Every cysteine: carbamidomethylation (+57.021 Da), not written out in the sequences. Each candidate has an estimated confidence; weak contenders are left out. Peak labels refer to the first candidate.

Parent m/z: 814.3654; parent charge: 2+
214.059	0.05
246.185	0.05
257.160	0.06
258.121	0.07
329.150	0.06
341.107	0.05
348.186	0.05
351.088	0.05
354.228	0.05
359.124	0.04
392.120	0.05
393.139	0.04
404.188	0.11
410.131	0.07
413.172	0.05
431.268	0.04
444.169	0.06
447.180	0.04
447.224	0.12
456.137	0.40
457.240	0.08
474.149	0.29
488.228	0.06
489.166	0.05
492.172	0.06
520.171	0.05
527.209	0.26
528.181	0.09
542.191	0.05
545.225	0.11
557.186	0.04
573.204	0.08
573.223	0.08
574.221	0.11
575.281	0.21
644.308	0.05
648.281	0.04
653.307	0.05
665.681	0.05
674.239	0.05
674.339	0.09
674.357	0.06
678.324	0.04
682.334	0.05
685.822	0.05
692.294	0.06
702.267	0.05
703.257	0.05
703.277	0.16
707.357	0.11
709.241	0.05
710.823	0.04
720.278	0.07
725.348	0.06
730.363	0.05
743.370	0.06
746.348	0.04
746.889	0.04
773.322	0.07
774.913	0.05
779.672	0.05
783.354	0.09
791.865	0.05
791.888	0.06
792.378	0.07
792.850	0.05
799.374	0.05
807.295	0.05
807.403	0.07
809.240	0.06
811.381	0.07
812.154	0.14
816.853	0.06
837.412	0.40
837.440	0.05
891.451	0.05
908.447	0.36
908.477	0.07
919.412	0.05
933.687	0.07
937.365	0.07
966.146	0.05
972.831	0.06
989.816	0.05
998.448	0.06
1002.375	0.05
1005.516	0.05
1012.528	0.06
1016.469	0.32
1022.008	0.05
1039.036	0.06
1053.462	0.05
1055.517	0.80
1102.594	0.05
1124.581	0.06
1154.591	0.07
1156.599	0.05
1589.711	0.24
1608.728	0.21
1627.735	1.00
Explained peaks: y4 at 447.224, y5 +Q at 575.281, y6 +V at 674.339, y7 +Y at 837.412, y8 +A at 908.447, y9 +F at 1055.517, y10 +V at 1154.591, b3 +EDN at 359.124, b4 +D at 474.149, b5 +V at 573.223, b6 +F at 720.278, b9 +AYV at 1053.462, b3-H2O at 341.107, b4-H2O at 456.137, b6-H2O at 702.267, b6-NH3 at 703.257, b7-H2O at 773.322, b8-NH3 at 937.365, a5 at 545.225, a6 at 692.294, precursor at 1627.735
Leading candidate: EDNDVFAYVQDNAK
Assignment confidence: very strong
Chemical formula: C70H102N18O27 | Bond coverage: 8 of 13 | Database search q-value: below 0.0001 | From protein: TonB-dependent receptor (BKM63_07530, A0A1J7CMA9) | Protein positions: 576-589 | Taxon: Flavobacterium johnsoniae | Residues the ladder does not order: E1-N3, D11-K14

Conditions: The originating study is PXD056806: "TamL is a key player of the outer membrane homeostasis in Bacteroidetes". Sample source (organism): Flavobacterium johnsoniae. The sample: medium: CYE medium. The proteins were cleaved with trypsin. Spectra were acquired on timsTOF Pro.